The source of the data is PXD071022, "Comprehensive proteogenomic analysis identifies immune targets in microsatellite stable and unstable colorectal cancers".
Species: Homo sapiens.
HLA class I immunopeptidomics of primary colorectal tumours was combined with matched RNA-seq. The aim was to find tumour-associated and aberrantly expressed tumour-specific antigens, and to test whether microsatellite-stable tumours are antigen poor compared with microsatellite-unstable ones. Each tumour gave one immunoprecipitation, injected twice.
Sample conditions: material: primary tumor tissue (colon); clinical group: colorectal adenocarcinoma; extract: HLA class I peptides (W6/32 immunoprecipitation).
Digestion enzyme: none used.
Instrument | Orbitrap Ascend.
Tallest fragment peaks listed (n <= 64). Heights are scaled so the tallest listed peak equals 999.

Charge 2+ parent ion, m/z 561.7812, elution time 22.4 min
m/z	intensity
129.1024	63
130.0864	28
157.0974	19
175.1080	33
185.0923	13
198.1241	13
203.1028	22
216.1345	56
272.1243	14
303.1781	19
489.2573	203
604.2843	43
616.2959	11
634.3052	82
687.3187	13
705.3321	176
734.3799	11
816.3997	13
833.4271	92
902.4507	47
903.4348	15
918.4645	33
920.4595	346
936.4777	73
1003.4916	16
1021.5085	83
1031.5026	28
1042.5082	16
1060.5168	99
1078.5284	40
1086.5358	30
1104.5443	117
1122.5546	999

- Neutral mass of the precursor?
  1121.548 Da, calculated as (m/z − 1.00728) × 2.

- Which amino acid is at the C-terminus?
  Tryptophan, i.e. W.

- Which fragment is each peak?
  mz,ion
489.2573,y3+
604.2843,y4+
705.3321,y5+
833.4271,y6+
920.4595,y7+
1021.5085,y8+
203.1028,b2+
634.3052,b6+
918.4645,b8+
687.3187,y5-H2O+
816.3997,y6-NH3+
902.4507,y7-H2O+
903.4348,y7-NH3+
1003.4916,y8-H2O+
185.0923,b2-H2O+
272.1243,b3-H2O+
616.2959,b6-H2O+
175.1080,a2+
1122.5546,precursor+
198.1241,int(SK-H2O)
216.1345,int(SK)

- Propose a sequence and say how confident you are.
  TTSKTDQRW
Posterior probability: 99%

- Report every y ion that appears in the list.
  y3, y4, y5, y6, y7 and y8.

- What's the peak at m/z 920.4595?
  The ion y7+ gives the peak at m/z 920.4595; it corresponds to the last 7 residues (SKTDQRW), charge 1+.

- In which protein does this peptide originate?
  Double-strand break repair protein MRE11 (MRE11, P49959), residues 658 to 666.